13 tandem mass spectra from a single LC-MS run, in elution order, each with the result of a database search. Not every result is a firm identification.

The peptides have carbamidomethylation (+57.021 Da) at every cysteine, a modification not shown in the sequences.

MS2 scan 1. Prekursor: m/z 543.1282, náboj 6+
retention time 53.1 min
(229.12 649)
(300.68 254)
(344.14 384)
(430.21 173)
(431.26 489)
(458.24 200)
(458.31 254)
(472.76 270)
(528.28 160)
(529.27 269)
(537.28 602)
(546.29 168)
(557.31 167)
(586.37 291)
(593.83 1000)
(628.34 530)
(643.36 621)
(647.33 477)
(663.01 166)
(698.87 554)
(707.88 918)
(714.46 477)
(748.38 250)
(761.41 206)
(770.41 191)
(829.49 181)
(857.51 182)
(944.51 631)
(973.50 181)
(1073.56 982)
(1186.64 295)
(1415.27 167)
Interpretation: ASDRVVVNMGAAHKNQAYRPLLLTTDNGIK with an M+1 precursor
ID confidence: tentative
Labelled peaks: 628.34 (b6+), 431.26 (y4+), 647.33 (y6+), 529.27 (b5+), 748.38 (y7+), 458.24 (int SDRV), 430.21 (b4+), 546.29 (y5+), 528.28 (y5-H2O+)

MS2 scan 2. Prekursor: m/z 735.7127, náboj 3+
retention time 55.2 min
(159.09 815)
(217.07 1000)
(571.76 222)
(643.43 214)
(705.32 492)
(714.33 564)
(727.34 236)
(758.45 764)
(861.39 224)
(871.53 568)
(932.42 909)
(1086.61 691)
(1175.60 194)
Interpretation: SRMQTQEAWSQIDVQLKR with an M+1 precursor
ID confidence: fairly confident
Modifications: none
Molecular formula: C93H154N30O30S
Share of listed intensity explained: 69%
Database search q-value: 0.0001
Stretches of unproven order: S1-E7, S10-Q11, V14-R18
Labelled peaks: 932.42 (b8+), 159.09 (immonium W), 758.45 (y6+), 1086.61 (y9+), 871.53 (y7+), 714.33 (b6-H2O+), 861.39 (b7+), 643.43 (y5+)

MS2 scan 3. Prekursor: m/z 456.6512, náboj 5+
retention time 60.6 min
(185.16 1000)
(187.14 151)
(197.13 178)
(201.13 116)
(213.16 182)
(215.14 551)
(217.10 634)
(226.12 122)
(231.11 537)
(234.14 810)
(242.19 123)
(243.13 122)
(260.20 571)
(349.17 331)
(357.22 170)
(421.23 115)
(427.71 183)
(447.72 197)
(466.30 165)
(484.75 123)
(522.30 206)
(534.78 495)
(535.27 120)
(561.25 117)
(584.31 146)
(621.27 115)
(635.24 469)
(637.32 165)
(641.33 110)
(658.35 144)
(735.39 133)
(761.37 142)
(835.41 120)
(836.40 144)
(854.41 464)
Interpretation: VIEIKIEGTEVTLHRPN[+0.9840]DSK
ID confidence: fairly confident
Modifications: deamidation on N17
Molecular formula: C99H167N27O34
Precursor error: +1.2 ppm
Share of listed intensity explained: 54%
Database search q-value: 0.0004
Stretches of unproven order: V1-I2, E3-E10, T12-L13, H14-R15, P16-N17, S19-K20
Labelled peaks: 185.16 (a2+), 234.14 (y2+), 215.14 (int TL), 534.78 (y9++), 854.41 (y7+), 349.17 (y3+), 427.71 (y7++), 213.16 (b2+), 197.13 (int TL-H2O), 187.14 (int TL-CO), 584.31 (y10++), 836.40 (y7-H2O+), 242.19 (int IK), 243.13 (int IE), 561.25 (y5+), 201.13 (int VT)

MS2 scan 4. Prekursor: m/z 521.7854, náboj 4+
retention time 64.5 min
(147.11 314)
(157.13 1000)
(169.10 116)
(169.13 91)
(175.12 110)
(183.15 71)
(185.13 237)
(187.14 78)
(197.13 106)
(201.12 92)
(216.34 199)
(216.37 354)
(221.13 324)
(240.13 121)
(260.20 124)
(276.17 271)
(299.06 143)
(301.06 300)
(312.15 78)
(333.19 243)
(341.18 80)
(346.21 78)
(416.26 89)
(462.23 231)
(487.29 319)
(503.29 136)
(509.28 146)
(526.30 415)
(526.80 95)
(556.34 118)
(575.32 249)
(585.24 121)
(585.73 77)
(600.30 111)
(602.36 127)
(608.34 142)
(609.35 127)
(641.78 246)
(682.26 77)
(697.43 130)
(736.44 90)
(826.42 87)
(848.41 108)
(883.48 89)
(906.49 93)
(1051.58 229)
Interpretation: AITFKENLDPAFKVYAQK with an M+1 precursor
ID confidence: fairly confident
Modifications: none
Molecular formula: C98H151N23O27
Share of listed intensity explained: 32%
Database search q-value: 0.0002
Stretches of unproven order: A1-I2, T3-D9, P10-F12, A16-Q17
Labelled peaks: 157.13 (a2+), 526.30 (y9++), 147.11 (y1+), 185.13 (b2+), 1051.58 (y9+), 509.28 (y4+), 608.34 (y5+), 736.44 (y6+), 346.21 (y3+)

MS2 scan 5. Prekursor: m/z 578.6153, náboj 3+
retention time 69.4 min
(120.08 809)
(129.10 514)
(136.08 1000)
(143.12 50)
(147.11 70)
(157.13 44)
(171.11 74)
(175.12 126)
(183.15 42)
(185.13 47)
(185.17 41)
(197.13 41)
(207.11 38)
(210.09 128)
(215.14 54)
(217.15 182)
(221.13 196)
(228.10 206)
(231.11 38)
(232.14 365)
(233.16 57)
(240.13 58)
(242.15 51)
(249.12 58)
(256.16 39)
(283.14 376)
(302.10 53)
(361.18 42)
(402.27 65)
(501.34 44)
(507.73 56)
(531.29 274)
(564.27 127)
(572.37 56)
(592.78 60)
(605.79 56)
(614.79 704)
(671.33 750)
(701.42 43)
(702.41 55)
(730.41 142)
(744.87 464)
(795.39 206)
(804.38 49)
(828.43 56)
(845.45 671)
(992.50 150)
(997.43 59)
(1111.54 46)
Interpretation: GSTFITITSGSEGIEGR and a sodium ion in place of a proton (+21.982 Da), position not fixed by the fragments
ID confidence: fairly confident
Labelled peaks: 120.08 (immonium F), 671.33 (y13++), 614.79 (y12++), 744.87 (y14++), 232.14 (y2+), 531.29 (y5+), 795.39 (y15++), 228.10 (b3-H2O+), 221.13 (int TF-CO), 564.27 (y11++), 175.12 (y1+), 171.11 (int GI), 249.12 (int TF), 605.79 (y12-H2O++), 507.73 (y10++), 215.14 (int IT), 143.12 (int GI-CO), 361.18 (y3+), 197.13 (int IT-H2O), 231.11 (int TF-H2O)

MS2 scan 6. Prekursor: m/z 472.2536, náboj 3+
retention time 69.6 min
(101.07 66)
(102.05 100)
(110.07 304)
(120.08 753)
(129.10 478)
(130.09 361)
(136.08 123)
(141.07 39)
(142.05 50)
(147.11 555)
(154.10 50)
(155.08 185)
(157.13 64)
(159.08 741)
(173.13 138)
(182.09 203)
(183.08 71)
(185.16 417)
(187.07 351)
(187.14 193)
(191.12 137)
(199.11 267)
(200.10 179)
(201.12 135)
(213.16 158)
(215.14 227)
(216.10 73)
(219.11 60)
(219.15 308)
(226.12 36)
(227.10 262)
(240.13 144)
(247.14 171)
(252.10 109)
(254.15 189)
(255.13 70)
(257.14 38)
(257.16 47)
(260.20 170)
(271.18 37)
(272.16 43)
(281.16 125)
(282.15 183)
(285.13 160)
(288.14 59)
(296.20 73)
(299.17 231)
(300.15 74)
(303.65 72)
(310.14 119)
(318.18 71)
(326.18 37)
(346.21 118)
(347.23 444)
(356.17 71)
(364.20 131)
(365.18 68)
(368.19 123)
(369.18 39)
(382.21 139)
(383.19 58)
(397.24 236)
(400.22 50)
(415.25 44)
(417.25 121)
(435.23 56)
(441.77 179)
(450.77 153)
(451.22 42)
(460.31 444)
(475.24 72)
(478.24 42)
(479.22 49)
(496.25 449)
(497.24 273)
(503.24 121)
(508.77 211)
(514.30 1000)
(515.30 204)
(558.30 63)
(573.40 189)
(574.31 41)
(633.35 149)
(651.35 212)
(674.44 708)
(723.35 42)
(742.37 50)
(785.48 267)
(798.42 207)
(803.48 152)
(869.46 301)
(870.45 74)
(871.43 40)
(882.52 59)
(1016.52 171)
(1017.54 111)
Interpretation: N[+0.9840]AIVFAFHPAAQK
ID confidence: confident
Modifications: deamidation on N1
Molecular formula: C67H99N17O17
Precursor error: -1.1 ppm
Share of listed intensity explained: 41%
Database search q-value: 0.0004
Stretches of unproven order: N1-A2, A11-Q12
Labelled peaks: 514.30 (y5+), 120.08 (immonium F), 159.08 (a2+), 147.11 (y1+), 129.10 (y1-H2O+), 130.09 (y1-NH3+), 187.07 (b2+), 110.07 (immonium H), 869.46 (y8+), 651.35 (y6+), 508.77 (y9++), 798.42 (y7+), 282.15 (b3-H2O+), 1016.52 (y9+), 240.13 (int PAA), 368.19 (int PAAQ), 503.24 (int FAFH), 417.25 (y4+), 346.21 (y3+), 300.15 (b3+), 356.17 (int AFH), 318.18 (int VFA), 101.07 (immonium Q), 558.30 (y10++), 435.23 (y8++), 400.22 (y4-NH3+), 257.16 (y2-H2O+), 272.16 (a3+), 451.22 (b8++), 326.18 (y6++)

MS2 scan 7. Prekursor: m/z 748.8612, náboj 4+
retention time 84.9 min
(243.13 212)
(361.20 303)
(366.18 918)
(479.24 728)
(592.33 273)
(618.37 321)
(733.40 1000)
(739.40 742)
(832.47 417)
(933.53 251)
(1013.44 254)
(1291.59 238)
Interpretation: DIHPEYRPVVFM[+15.9949]DTSTGYQFLSGSTK with an M+1 precursor
ID confidence: tentative
Labelled peaks: 366.18 (b3+), 739.40 (y7+), 479.24 (y5+), 361.20 (y7-H2O++), 592.33 (y6+), 1291.59 (b22-H2O++)

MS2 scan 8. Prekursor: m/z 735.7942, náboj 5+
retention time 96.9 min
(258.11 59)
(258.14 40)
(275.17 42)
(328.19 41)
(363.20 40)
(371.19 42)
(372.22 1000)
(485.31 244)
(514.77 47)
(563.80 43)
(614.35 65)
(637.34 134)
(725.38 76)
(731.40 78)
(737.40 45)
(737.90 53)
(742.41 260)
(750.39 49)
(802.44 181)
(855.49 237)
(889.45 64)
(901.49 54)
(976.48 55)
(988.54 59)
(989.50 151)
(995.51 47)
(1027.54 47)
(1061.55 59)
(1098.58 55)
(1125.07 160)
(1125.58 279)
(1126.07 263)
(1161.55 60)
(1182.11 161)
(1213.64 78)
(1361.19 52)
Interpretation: IKKDPSTAADVFSLPHDQ[+0.9840]LGQLVDSGVIQEIPQK
ID confidence: tentative
Next best: IKKDPSTAADVFSLPHDQLGQLVDSGVIQEIPQK with an M+1 precursor, doubtful; IKKDPSTAADVFSLPHDQLGQ[+0.9840]LVDSGVIQEIPQK, doubtful
Labelled peaks for the leading candidate: 372.22 (y3+), 1125.58 (b21++), 742.41 (y6+), 485.31 (b4+), 855.49 (y7+), 1182.11 (b22++), 637.34 (b12++), 1213.64 (y11+), 725.38 (y6-NH3+), 614.35 (y5+), 258.11 (int QE), 1061.55 (b20++), 976.48 (b18++), 737.90 (b14++ iso1), 1361.19 (b26++), 1027.54 (b10+), 737.40 (b14++), 563.80 (b11++), 371.19 (int IQE), 275.17 (y2+), 328.19 (int LVD), 363.20 (y6-NH3++), 258.14 (y2-NH3+)

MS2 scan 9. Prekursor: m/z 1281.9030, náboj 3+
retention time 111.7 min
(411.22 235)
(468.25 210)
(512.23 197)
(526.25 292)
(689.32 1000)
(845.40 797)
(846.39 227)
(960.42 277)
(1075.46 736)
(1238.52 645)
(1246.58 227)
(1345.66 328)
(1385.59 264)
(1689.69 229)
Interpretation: AIETAGYKPGEEVFLGFDCASSEFYDN[+0.9840]GVYDYTK
ID confidence: fairly confident
Modifications: deamidation on N27
Molecular formula: C174H243N37O60S
Precursor error: +1.3 ppm
Share of listed intensity explained: 88%
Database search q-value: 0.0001
Stretches of unproven order: A1-E12, F14-E23, G28-V29, Y32-K34
Labelled peaks: 689.32 (y5+), 845.40 (y7+), 1075.46 (y9+), 1238.52 (y10+), 1345.66 (b13+), 526.25 (y4+), 960.42 (y8+), 1385.59 (y11+), 411.22 (y3+), 1246.58 (b12+), 468.25 (b5-H2O+)

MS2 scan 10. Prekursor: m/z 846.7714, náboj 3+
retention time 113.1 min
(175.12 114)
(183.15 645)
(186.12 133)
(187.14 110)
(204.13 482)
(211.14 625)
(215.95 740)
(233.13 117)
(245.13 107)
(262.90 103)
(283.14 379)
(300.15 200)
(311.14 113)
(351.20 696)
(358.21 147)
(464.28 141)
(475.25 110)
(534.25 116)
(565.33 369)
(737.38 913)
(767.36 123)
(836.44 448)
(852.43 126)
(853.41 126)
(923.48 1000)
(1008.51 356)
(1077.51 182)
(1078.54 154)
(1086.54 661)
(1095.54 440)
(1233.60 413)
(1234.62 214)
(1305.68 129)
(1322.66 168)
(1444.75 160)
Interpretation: FKQVN[+0.9840]AYATAPLFYSVGDTLFGK
ID confidence: leaning
Next best: FKQ[+0.9840]VNAYATAPLFYSVGDTLFGK, doubtful
Labelled peaks for the leading candidate: 923.48 (y9+), 737.38 (y7+), 351.20 (y3+), 1086.54 (y10+), 183.15 (int PL-CO), 211.14 (int PL), 204.13 (y2+), 836.44 (y8+), 1095.54 (b10+), 1233.60 (y11+), 283.14 (int FY-CO), 565.33 (y5+), 1078.54 (b10-NH3+), 358.21 (int PLF), 464.28 (y4+), 186.12 (y2-H2O+), 1305.68 (b12+), 852.43 (b7+), 311.14 (int FY)

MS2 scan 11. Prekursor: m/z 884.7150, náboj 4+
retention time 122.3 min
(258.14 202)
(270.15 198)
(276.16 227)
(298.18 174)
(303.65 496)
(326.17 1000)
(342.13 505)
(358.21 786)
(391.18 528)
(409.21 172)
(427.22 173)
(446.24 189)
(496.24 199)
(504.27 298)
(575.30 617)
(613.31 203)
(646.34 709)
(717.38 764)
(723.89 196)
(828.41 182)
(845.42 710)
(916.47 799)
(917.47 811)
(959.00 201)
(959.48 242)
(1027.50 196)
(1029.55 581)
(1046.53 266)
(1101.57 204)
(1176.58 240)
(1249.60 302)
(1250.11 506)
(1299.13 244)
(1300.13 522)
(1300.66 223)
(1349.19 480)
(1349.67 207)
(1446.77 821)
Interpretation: ILPDITSVVVFDTAFHTTMPEVAYRYPLPNK with an M+1 precursor
ID confidence: tentative
Labelled peaks: 1446.77 (y12+), 358.21 (y3+), 1250.11 (y21++ iso1), 1249.60 (y21++), 1299.13 (y22++), 959.00 (y16++), 723.89 (y12++)

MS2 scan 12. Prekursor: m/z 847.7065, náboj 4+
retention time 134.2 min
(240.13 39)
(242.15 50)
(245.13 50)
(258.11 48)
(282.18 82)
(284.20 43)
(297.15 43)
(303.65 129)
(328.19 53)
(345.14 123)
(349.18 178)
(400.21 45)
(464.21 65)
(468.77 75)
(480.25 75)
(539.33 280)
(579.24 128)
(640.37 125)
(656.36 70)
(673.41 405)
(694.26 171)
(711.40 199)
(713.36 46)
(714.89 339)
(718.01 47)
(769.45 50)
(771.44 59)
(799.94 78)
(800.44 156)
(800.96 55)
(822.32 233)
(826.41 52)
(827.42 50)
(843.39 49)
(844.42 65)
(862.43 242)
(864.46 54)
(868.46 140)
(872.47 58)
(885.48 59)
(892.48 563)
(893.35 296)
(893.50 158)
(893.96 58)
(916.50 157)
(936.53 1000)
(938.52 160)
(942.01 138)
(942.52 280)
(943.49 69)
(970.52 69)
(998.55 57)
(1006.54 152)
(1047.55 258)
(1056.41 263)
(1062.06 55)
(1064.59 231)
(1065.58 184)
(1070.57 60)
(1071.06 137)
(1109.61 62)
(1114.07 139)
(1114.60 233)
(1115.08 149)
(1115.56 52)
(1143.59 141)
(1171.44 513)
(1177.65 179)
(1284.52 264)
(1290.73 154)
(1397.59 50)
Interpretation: LGKELDLFMISQEVGQGLPFWLPDGATIRR with an M+1 precursor
ID confidence: fairly confident
Modifications: none
Molecular formula: C155H244N40O43S
Share of listed intensity explained: 32%
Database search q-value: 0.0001
Stretches of unproven order: L1-D6, F8-M9, G15-Q16, P19-L22, P23-D24, G25-R30
Labelled peaks: 892.48 (y16++), 673.41 (y6+), 714.89 (y12++), 942.52 (y17++ iso1), 1047.55 (b9+), 800.44 (y14++ iso1), 1006.54 (y18++), 1143.59 (b10-NH3+), 868.46 (y8-NH3+), 1114.07 (y20++), 942.01 (y17++), 345.14 (int SQE), 282.18 (b3-NH3+), 799.94 (y14++), 656.36 (b6+), 1070.57 (y19++), 771.44 (y13++), 885.48 (y8+), 1062.06 (y19-NH3++), 769.45 (b7+)

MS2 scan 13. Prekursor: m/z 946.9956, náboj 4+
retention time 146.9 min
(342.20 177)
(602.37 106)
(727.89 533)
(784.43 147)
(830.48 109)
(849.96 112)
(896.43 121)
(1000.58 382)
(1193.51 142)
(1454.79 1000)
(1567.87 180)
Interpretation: EALSKYEEENPDLIILDLMLPELDGLEVAKEVR with an M+1 precursor
ID confidence: tentative
Labelled peaks: 1454.79 (y13+), 727.89 (y13++), 1000.58 (y9+), 1567.87 (y14+), 342.20 (int DLI), 784.43 (y14++), 1193.51 (b10+), 849.96 (y15++), 830.48 (y7+), 602.37 (y5+)

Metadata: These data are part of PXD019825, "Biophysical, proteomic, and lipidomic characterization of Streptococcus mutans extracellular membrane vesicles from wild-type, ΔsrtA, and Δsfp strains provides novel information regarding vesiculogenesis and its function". Taxonomy: Streptococcus mutans serotype C. The sample: material: cytoplasmic membrane; medium: Terleckyj defined medium; genotype: sfp deletion. Proteins were proteolysed with trypsin. The instrument was Q Exactive HF.